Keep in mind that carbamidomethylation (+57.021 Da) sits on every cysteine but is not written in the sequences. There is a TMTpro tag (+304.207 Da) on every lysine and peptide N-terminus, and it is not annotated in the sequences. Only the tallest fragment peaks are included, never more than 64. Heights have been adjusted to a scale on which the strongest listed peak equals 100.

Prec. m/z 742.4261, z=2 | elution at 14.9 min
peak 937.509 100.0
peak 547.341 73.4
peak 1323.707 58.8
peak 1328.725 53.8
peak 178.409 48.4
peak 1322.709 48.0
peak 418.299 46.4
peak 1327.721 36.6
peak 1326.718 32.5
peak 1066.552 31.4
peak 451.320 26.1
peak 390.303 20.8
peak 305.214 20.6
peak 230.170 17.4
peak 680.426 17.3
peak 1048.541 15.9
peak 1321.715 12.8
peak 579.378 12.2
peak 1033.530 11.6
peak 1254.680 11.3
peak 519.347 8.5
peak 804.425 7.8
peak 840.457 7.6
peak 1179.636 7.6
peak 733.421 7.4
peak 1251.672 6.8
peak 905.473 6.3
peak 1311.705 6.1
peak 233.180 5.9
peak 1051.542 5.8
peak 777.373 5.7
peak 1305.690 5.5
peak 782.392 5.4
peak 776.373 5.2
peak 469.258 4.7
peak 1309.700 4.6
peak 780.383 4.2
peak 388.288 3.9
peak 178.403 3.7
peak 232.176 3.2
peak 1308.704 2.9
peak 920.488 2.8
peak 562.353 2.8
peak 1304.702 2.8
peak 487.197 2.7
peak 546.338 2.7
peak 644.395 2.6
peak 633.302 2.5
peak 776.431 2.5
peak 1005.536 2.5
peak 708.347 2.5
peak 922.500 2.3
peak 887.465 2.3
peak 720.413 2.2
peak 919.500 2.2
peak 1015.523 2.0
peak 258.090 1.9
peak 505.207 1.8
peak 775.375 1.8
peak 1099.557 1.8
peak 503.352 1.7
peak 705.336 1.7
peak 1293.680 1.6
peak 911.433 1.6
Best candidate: IEPCTQK, probability 0.99
Elemental formula: C52[13C]14H112N12[15N]4O19S
Mass error: +1.0 ppm
Bond coverage: 6 of 6
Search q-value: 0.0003
Protein match: CD320 antigen (CD320, Q9NPF0)
Protein positions: 91-97
Observed mass: 1482.838 Da
Order not fixed by the main ion series: none
Peaks accounted for: 451.320 y1, 579.378 y2, 680.426 y3, 840.457 y4, 937.509 y5, 469.258 y5(2+), 1066.552 y6, 418.299 b1, 547.341 b2, 644.395 b3, 804.425 b4, 905.473 b5, 1033.530 b6, 562.353 y2-NH3, 919.500 y5-H2O, 920.488 y5-NH3, 1048.541 y6-H2O, 887.465 b5-H2O, 1015.523 b6-H2O, 390.303 a1, 519.347 a2, 776.431 a4, 1005.536 a6, 733.421 prec-H2O(2+), 258.090 PC internal, 487.197 PCTQ internal, 305.214 tag ion

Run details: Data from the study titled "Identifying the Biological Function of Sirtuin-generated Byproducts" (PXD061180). The sample was obtained from Homo sapiens. Sample conditions: strain: HCT116; material: cell lysate; extract: soluble fraction after 48-58 °C heat gradient; multiplexed treatments: water control, O-acetyl-ADP-ribose, ADP-ribose, nicotinamide, NAD, AMP (1 mM each). The peptides come from proteins digested with trypsin. Which instrument and fragmentation? Orbitrap Fusion Lumos and HCD.